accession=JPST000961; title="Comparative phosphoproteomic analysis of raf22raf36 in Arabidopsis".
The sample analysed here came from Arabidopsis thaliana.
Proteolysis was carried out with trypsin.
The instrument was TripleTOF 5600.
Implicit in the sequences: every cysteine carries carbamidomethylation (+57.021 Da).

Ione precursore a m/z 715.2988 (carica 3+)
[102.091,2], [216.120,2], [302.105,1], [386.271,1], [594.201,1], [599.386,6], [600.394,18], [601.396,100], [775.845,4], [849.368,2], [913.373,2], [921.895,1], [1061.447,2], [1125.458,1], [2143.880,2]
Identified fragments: 913.373 [y7], 1125.458 [y9 +PD], 775.845 [y13(2+)], 921.895 [y15(2+) +YE], 594.201 [b5], 2143.880 [precursor]
Candidate: DGEYEPAEKPDPDTDYM[Oxidation]R
Reliability: 60%
Measured neutral mass: 2142.875 Da